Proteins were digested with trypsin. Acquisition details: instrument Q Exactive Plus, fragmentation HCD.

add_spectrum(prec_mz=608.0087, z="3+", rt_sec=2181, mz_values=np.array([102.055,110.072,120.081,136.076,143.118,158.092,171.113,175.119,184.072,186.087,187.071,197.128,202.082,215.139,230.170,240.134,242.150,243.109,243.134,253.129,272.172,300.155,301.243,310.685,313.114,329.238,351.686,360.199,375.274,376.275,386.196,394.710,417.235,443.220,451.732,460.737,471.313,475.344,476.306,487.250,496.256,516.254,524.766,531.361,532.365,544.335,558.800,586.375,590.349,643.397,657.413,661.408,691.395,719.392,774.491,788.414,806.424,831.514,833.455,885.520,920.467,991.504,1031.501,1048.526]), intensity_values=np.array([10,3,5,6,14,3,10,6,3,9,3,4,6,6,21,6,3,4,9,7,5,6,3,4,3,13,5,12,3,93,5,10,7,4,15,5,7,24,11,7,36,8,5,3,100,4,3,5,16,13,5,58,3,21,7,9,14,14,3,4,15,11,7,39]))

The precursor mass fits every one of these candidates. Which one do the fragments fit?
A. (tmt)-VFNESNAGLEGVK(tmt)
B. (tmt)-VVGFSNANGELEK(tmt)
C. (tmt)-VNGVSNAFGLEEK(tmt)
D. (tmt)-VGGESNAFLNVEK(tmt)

A - (tmt)-VFNESNAGLEGVK(tmt). b and y ions matched: 14 for A, 3 for B, 2 for C and 4 for D.

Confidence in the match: 99%
Peak assignments: y1 at 376.275 | y2 at 475.344 | y3 at 532.365 | y4 at 661.408 | y5 at 774.491 | y6 at 831.514 | b1 at 329.238 | b2 at 476.306 | b3 at 590.349 | b4 at 719.392 | b5 at 806.424 | b6 at 920.467 | b7 at 991.504 | b8 at 1048.526 | y4-H2O at 643.397 | y7-NH3 at 885.520 | b5-H2O at 788.414 | b8-NH3 at 1031.501 | a1 at 301.243 | a4 at 691.395 | internal-GL-CO at 143.118 | internal-NA-CO at 158.092 | internal-GL at 171.113 | internal-SN-H2O at 184.072 | internal-NA at 186.087 | internal-EG at 187.071 | internal-SN at 202.082 | internal-LE-CO at 215.139 | internal-AGL at 242.150 | internal-NAG at 243.109 | internal-LE at 243.134 | internal-GLE at 300.155 | immonium E at 102.055 | immonium F at 120.081 | whole tag at 230.170